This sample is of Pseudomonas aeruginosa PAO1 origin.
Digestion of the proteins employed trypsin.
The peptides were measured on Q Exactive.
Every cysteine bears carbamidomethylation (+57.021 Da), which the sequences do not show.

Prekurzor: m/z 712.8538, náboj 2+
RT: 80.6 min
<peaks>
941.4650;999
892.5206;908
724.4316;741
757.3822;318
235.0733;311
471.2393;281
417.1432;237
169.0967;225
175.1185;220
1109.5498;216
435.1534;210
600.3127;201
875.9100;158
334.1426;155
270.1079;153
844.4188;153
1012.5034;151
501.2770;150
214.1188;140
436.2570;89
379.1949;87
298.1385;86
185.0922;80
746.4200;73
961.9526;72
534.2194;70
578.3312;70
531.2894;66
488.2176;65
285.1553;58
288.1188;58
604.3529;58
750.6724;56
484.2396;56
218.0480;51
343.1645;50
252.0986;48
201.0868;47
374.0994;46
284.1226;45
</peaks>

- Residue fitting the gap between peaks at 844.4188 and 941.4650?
  The gap is 97.0462, which matches proline (P), residue mass 97.0528.

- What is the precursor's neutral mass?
  1423.693 Da, from (m/z − 1.00728) × 2.

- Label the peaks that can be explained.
  175.1185 [y1 +R]; 531.2894 [y4 +QLD]; 757.3822 [y6 +PE]; 379.1949 [y6^2]; 844.4188 [y7 +S]; 941.4650 [y8 +P]; 471.2393 [y8^2]; 1012.5034 [y9 +A]; 1109.5498 [y10 +P]; 484.2396 [b5]; 298.1385 [b3-H2O]; 284.1226 [internal DPA]

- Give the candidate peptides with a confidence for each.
  1. LSDPAPSPEQLDR (confidence 0.99)